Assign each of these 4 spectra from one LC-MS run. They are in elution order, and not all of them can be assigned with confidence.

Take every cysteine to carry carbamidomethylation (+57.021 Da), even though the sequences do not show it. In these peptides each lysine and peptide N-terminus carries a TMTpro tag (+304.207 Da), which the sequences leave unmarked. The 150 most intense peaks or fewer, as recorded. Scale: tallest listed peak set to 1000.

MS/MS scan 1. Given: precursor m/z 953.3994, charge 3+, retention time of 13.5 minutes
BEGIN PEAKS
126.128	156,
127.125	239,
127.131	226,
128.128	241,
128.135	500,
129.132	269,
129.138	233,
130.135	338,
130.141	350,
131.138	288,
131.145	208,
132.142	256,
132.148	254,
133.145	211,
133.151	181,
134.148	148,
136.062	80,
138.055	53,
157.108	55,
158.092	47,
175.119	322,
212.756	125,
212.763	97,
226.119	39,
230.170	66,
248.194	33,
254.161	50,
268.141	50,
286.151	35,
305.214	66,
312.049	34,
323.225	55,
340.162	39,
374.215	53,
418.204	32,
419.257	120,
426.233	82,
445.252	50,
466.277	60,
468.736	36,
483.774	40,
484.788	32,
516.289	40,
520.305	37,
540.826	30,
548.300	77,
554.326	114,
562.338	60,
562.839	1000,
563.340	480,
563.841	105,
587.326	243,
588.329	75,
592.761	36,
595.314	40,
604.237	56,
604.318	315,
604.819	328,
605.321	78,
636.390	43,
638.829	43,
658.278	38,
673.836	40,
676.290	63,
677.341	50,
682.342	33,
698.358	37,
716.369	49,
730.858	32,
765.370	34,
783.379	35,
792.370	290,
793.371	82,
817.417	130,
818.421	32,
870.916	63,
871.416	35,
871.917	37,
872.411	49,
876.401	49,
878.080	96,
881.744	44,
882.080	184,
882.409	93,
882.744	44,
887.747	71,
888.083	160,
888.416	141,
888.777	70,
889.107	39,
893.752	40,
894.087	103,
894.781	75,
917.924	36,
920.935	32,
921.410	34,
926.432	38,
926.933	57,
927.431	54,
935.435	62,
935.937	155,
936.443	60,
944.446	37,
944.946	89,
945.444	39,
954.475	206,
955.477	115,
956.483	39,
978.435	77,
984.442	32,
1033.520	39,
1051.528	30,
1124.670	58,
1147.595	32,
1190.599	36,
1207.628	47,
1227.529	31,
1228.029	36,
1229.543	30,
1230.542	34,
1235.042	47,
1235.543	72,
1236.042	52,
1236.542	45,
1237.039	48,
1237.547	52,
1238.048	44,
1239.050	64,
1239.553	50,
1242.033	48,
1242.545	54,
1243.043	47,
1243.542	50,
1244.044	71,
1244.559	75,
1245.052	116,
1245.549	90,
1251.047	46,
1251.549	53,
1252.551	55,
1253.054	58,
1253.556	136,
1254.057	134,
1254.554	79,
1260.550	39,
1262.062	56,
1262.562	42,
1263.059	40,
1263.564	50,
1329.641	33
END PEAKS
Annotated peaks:
y1 +R 175.119
y3 +AQ 374.215
y4 +A 445.252
y5 +A 516.289
y6 +A 587.326
y7 +E 716.369
y8 +T 817.417
y11 +PRH 1207.628
y11^2+ 604.318
b1 +N 419.257
b2 +E 548.300
b3 +E 677.341
b4 +D 792.370
b5 +E 921.410
b6 +G 978.435
y1-H2O 157.108
y1-NH3 158.092
y2-NH3 286.151
y7-H2O 698.358
y9-H2O^2+ 468.736
y11-NH3 1190.599
y11-H2O^2+ 595.314
y12-H3PO4^2+ 638.829
y13-H3PO4^2+ 682.342
b8-H3PO4^2+ 592.761
a2 520.305
whole tag 305.214
tag reporter 126.128
tag reporter 127.125
tag reporter 127.131
tag reporter 128.128
tag reporter 128.135
tag reporter 129.132
tag reporter 129.138
tag reporter 130.135
tag reporter 130.141
tag reporter 131.138
tag reporter 131.145
tag reporter 132.142
tag reporter 132.148
tag reporter 133.145
tag reporter 133.151
tag reporter 134.148
y6 iso1 588.329
y11^2+ iso1 604.819
y11^2+ iso2 605.321
b4 iso1 793.371
y8 iso1 818.421
Top hit: NEEDEGHS[Phospho]NSS[Phospho]PRHTEAAAAQR selected as M+1, probable, 90%; else NEEDEGHSNS[Phospho]S[Phospho]PRHTEAAAAQR selected as M+1, unlikely, 5%
Localization is not certain.
Matched intensity: 48%
Bond coverage: 14 of 21
Protein match: Heterogeneous nuclear ribonucleoprotein D0 (Hnrnpd, Q60668)
Observed mass: 2857.176 Da (M+1 peak)
Residues whose order the peaks leave open: H7-S11, P12-H14, A20-Q21

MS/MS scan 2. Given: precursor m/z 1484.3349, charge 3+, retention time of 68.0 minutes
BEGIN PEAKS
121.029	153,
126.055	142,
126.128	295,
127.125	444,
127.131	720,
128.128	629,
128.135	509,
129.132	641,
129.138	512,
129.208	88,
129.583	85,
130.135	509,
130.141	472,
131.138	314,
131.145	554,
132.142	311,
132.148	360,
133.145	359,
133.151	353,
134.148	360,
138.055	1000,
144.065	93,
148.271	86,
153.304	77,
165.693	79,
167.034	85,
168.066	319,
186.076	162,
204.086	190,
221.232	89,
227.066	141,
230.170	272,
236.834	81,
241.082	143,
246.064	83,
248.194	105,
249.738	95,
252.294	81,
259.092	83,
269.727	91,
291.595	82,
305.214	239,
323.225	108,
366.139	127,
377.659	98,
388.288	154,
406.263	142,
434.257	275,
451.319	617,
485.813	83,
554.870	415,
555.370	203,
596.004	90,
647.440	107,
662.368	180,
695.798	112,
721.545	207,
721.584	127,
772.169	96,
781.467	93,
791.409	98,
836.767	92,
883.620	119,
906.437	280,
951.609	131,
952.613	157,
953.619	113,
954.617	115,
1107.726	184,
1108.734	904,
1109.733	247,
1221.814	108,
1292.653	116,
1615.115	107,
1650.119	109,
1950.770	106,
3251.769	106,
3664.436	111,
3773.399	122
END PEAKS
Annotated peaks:
y1 +K 451.319
y2 +K 883.620
y4 +PQ 1108.734
y4^2+ 554.870
y5 +I 1221.814
b1 +E 434.257
b3 +VE 662.368
b4 +E 791.409
b5 +D 906.437
a1 406.263
whole tag 305.214
tag reporter 126.128
tag reporter 127.125
tag reporter 127.131
tag reporter 128.128
tag reporter 128.135
tag reporter 129.132
tag reporter 129.138
tag reporter 130.135
tag reporter 130.141
tag reporter 131.138
tag reporter 131.145
tag reporter 132.142
tag reporter 132.148
tag reporter 133.145
tag reporter 133.151
tag reporter 134.148
y4^2+ iso1 555.370
y4 iso1 1109.733
Top hit: EVEEDS[Phospho]EDEEM[Oxidation]SEDEDDSSGEEEVVIPQKK selected as M+1, possible, 60%; else EVEEDSEDEEM[Oxidation]S[Phospho]EDEDDSSGEEEVVIPQKK selected as M+1, unlikely, 15%; else EVEEDSEDEEM[Oxidation]SEDEDDS[Phospho]SGEEEVVIPQKK selected as M+1, unlikely, 10%; else EVEEDSEDEEM[Oxidation]SEDEDDSS[Phospho]GEEEVVIPQKK selected as M+1, unlikely, 10%
Localization is not certain.
Protein match: Nucleolin (Ncl, P09405)
Observed mass: 4449.983 Da (M+1 peak)

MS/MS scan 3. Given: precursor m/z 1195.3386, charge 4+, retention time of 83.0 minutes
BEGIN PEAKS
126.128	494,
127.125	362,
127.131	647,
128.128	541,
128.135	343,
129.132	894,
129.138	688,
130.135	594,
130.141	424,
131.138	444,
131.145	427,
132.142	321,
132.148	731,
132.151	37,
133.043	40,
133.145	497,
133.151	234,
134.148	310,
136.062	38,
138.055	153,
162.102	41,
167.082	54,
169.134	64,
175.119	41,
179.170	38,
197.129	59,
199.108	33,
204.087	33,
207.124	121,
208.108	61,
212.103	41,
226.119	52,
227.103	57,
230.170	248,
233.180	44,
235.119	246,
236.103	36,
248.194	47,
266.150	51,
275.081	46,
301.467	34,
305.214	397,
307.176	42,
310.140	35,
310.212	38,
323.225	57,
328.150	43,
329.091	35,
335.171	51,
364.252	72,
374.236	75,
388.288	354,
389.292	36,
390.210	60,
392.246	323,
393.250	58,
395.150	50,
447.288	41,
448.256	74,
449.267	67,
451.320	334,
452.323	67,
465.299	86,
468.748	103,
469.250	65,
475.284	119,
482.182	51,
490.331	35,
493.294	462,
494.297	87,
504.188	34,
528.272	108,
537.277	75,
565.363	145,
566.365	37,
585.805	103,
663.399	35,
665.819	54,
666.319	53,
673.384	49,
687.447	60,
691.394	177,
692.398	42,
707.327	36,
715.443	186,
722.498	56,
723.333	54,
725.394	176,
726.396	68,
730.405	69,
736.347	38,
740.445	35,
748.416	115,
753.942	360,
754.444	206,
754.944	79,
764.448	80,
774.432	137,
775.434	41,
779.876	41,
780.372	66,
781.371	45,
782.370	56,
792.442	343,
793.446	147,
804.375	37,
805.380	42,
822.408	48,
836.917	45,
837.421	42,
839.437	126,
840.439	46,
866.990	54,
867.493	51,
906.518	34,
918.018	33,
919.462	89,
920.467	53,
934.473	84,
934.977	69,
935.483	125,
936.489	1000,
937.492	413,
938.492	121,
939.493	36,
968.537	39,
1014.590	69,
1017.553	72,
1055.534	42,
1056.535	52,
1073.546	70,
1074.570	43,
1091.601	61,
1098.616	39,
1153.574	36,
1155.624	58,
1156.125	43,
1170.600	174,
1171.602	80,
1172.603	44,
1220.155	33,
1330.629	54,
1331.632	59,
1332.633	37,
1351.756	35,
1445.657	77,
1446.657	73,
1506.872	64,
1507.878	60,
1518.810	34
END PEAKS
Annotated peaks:
y1 +K 451.320
y2 +N 565.363
y3 +C 725.394
y4 +N 839.437
y5 +P 936.489
y5^2+ 468.748
y6 +H 1073.546
y6^2+ 537.277
y7 +P 1170.600
y7^2+ 585.805
y8 +C 1330.629
y8^2+ 665.819
y9 +D 1445.657
y9^2+ 723.333
y10^2+ +I 779.876
y13^2+ +PVL 934.473
b1 +S 392.246
b2 +T 493.294
b4 +PT 691.394
b5 +T 792.442
b7 +PQ 1017.553
b8 +G 1074.570
b9 +K 1506.872
b9^2+ 753.942
b11^2+ +PE 866.990
b16^2+ 1155.624
y4-NH3 822.408
y5-NH3 919.462
y7-NH3 1153.574
b2-H2O 475.284
b4-H2O 673.384
b5-H2O 774.432
a1 364.252
a2 465.299
a4 663.399
a5 764.448
int. PV-CO 169.134
int. PV 197.129
int. TP 199.108
int. PH-CO 207.124
int. PN 212.103
int. PQ 226.119
int. PE 227.103
int. PH 235.119
int. NC 275.081
int. PET-H2O 310.140
int. PVL 310.212
int. PET 328.150
int. CPH 395.150
int. GK 490.331
int. PQGK 715.443
imm C(cam) 133.043
whole tag 305.214
tag reporter 126.128
tag reporter 127.125
tag reporter 127.131
tag reporter 128.128
tag reporter 128.135
tag reporter 129.132
tag reporter 129.138
tag reporter 130.135
tag reporter 130.141
tag reporter 131.138
tag reporter 131.145
tag reporter 132.142
tag reporter 132.148
tag reporter 132.151
tag reporter 133.145
tag reporter 133.151
tag reporter 134.148
b1 iso1 393.250
y1 iso1 452.323
y5^2+ iso1 469.250
b2 iso1 494.297
y2 iso1 566.365
y8^2+ iso1 666.319
b4 iso1 692.398
y3 iso1 726.396
b9^2+ iso1 754.444
b9^2+ iso2 754.944
b5-H2O iso1 775.434
y10^2+ iso1 780.372
b5 iso1 793.446
y4 iso1 840.439
b11^2+ iso1 867.493
y5-NH3 iso1 920.467
y13^2+ iso1 934.977
y13^2+ iso2 935.483
y5 iso1 937.492
y5 iso2 938.492
y5 iso3 939.493
b16^2+ iso1 1156.125
y7 iso1 1171.602
y7 iso2 1172.603
y8 iso1 1331.632
y8 iso2 1332.633
y9 iso1 1446.657
b9 iso1 1507.878
Top hit: STPTTPQGKPETTFLDQGCSS[Phospho]PVLIDCPHPNCNK selected as M+2, likely, 75%; else STPTTPQGKPETTFLDQGCS[Phospho]SPVLIDCPHPNCNK selected as M+2, unlikely, 15%
Localization is not certain.
Protein match: Zinc finger protein 608 (Znf608, Q56A10)
Observed mass: 4777.325 Da (M+2 peak)

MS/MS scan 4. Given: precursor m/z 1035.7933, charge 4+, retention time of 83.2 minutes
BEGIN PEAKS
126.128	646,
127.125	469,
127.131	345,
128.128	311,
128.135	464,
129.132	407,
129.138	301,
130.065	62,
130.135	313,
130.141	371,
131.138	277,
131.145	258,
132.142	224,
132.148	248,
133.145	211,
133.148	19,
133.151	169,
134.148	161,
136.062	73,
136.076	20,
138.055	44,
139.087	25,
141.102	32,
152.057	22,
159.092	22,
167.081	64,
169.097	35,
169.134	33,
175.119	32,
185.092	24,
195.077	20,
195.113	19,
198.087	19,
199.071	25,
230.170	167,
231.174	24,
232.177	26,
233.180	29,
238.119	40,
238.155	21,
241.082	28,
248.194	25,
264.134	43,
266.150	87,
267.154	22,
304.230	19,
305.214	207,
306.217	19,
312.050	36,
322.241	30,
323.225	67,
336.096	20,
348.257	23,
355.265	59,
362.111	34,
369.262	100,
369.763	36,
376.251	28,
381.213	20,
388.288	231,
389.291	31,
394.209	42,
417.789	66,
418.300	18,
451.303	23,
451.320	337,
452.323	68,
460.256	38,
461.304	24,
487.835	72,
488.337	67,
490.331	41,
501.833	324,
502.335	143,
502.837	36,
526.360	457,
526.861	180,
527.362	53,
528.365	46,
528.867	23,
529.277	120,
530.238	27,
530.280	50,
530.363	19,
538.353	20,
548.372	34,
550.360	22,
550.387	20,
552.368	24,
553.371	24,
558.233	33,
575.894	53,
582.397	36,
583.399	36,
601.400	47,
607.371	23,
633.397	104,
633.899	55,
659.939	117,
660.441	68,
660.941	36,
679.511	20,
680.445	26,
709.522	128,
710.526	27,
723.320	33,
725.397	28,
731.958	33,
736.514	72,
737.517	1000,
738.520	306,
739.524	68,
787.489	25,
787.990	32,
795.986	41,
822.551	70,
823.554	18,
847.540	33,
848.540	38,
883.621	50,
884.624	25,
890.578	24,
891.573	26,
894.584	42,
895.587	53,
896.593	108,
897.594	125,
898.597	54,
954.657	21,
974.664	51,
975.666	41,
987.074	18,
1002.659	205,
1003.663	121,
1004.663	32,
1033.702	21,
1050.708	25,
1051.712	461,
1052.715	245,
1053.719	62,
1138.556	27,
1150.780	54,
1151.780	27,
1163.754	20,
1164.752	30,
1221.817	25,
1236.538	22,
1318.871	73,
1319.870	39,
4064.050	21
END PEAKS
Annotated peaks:
y1 +K 451.320
y2 +K 883.621
y3 +A 954.657
y4 +P 1051.712
y4^2+ 526.360
y5 +V 1150.780
y5^2+ 575.894
y6 +A 1221.817
y7 +P 1318.871
y7^2+ 659.939
b1 +K 737.517
b1^2+ 369.262
b2^2+ +P 417.789
b4 +PA 1002.659
b4^2+ 501.833
b5^2+ +P 550.360
y4-H2O 1033.702
y9-H3PO4^2+ 787.489
y13-H3PO4^2+ 987.074
b7-H3PO4^2+ 633.397
a1 709.522
a4 974.664
int. PA-CO 141.102
int. PS-H2O 167.081
int. PA 169.097
int. PS 185.092
int. PP 195.113
int. PPA 266.150
int. S[Phospho]PA 336.096
int. PPS[Phospho] 362.111
int. PPAPP 460.256
int. PPS[Phospho]PV 558.233
int. PAK 601.400
imm W 159.092
whole tag 305.214
tag reporter 126.128
tag reporter 127.125
tag reporter 127.131
tag reporter 128.128
tag reporter 128.135
tag reporter 129.132
tag reporter 129.138
tag reporter 130.135
tag reporter 130.141
tag reporter 131.138
tag reporter 131.145
tag reporter 132.142
tag reporter 132.148
tag reporter 133.145
tag reporter 133.148
tag reporter 133.151
tag reporter 134.148
int. PPA iso1 267.154
whole tag iso1 306.217
b1^2+ iso1 369.763
y1 iso1 452.323
b4^2+ iso1 502.335
b4^2+ iso2 502.837
y4^2+ iso1 526.861
y4^2+ iso2 527.362
b7-H3PO4^2+ iso1 633.899
y7^2+ iso1 660.441
y7^2+ iso2 660.941
a1 iso1 710.526
b1 iso1 738.520
b1 iso2 739.524
y9-H3PO4^2+ iso1 787.990
y2 iso1 884.624
a4 iso1 975.666
b4 iso1 1003.663
b4 iso2 1004.663
y4 iso1 1052.715
y4 iso2 1053.719
y5 iso1 1151.780
y7 iso1 1319.870
Top hit: KPPAPPS[Phospho]PVQSQS[Phospho]PSTNWS[Phospho]PAVPAKK, likely, 70%; else KPPAPPS[Phospho]PVQS[Phospho]QSPSTNWS[Phospho]PAVPAKK, unlikely, 20%
Localization is not certain.
Protein match: Serine/arginine repetitive matrix protein 1 (Srrm1, Q52KI8)
Observed mass: 4139.144 Da

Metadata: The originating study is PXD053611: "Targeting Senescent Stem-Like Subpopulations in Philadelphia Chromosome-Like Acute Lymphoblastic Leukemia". This sample is of Mus musculus origin. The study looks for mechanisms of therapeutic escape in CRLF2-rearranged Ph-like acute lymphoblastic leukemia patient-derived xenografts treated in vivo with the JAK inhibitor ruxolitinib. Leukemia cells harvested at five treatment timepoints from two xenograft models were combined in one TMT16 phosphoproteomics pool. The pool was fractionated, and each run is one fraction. Recorded for this sample: run type: fraction series; material: leukemia cells from xenograft; health: CRLF2-rearranged Ph-like B-cell acute lymphoblastic leukemia; treatment: ruxolitinib in vivo; extract: TiO2 phosphopeptide enrichment; mixed channels: ruxolitinib 0, 3, 7, 28, 56 days in two xenograft models; fraction: 2. The proteins had been digested by trypsin. The measurements used Q Exactive HF as the mass spectrometer and HCD for fragmentation.